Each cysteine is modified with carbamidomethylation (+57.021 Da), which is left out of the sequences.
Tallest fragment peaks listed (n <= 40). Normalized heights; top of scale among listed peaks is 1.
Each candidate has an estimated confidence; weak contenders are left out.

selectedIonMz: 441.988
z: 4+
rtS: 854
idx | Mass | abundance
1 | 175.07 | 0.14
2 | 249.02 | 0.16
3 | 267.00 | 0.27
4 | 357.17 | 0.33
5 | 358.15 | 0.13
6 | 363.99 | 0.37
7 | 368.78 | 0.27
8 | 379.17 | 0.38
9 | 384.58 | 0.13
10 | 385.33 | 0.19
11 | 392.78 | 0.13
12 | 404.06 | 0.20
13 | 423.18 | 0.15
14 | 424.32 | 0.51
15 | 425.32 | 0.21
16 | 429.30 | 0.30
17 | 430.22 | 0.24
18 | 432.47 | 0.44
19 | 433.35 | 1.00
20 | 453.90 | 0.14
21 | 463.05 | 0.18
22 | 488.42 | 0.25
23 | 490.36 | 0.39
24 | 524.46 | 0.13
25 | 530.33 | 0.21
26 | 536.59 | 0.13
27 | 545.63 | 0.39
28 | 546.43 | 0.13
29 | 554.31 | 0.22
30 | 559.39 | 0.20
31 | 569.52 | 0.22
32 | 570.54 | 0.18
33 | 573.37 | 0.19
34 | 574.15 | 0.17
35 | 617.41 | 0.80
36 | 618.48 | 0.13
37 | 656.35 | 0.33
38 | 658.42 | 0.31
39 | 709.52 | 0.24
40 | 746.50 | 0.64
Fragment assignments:
175.07 → y1
368.78 → y6^2
379.17 → y3
404.06 → y7^2
490.36 → y9^2
530.33 → b4
554.31 → y10^2
573.37 → y5
658.42 → b5
Likeliest peptide: RPIYKQTAAYGHFGR
Est. probability: 99%
Close rivals: none
PTMs: none
Theoretical neutral mass: 1763.9220 Da
Intensity explained: 21%
Backbone bonds with an ion: 8 of 14
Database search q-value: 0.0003
Protein: S-adenosylmethionine synthase (metK, P54419)
Neutral mass: 1763.923 Da
Residues whose order the peaks leave open: R1-Y4, T7-A8, G11-H12, F13-G14

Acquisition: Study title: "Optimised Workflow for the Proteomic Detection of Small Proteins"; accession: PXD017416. The biological source of the sample is Bacillus subtilis subsp. subtilis str. 168. Recorded for this sample: strain: 168 trp+; material: cells (intracellular proteins); extract: Arg-C digest; method: LTQ Orbitrap Elite, CID. Peptide fragmentation: CID. Fragment masses are of low resolution, good to about 0.5 m/z.